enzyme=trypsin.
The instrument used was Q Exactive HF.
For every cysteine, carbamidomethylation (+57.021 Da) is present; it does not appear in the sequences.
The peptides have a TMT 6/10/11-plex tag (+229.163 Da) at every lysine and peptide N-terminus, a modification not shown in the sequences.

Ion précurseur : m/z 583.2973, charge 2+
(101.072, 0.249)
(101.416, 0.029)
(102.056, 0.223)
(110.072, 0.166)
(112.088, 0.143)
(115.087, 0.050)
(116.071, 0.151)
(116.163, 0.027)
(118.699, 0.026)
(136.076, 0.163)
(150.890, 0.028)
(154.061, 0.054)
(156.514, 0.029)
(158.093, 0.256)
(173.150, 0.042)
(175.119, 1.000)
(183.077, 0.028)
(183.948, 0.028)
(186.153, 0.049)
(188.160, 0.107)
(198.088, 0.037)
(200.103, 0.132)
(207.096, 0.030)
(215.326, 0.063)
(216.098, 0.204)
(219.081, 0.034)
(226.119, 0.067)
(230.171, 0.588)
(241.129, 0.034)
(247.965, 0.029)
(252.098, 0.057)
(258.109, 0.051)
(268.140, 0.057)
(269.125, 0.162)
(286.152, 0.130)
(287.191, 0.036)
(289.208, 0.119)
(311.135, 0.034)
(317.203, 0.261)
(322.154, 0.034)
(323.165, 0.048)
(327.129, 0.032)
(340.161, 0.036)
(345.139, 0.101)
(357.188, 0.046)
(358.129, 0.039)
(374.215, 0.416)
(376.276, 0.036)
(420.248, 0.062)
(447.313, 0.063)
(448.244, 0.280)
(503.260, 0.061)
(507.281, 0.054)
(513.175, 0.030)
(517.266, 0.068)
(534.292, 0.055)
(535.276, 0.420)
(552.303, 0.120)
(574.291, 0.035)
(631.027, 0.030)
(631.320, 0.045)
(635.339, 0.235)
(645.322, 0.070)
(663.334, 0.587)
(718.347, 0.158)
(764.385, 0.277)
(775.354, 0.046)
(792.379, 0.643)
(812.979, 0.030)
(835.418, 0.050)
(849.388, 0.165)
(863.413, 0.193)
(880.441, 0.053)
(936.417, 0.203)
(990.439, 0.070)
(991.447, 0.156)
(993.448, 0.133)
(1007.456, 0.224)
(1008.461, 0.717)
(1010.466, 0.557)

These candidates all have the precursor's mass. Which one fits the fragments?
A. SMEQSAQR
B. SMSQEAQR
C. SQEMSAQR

B: SMSQEAQR. How many b and y ions match? 8 for A, 12 for B and 6 for C.

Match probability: 99%
What each peak is:
101.072	imm Q
102.056	imm E
112.088	imm R-NH3
158.093	y1-NH3
175.119	y1
198.088	int SQ-H2O
200.103	int AQ
216.098	int SQ
219.081	int MS
230.171	tag ion
258.109	int QE
286.152	y2-NH3
289.208	a1
317.203	b1
327.129	int SQE-H2O
345.139	int SQE
357.188	y3-NH3
374.215	y3
420.248	a2
448.244	b2
503.260	y4
507.281	a3
517.266	b3-H2O
535.276	b3
574.291	precursor-H2O^2
631.320	y5
635.339	a4
645.322	b4-H2O
663.334	b4
718.347	y6
764.385	a5
775.354	b5-NH3
792.379	b5
835.418	a6
849.388	y7
863.413	b6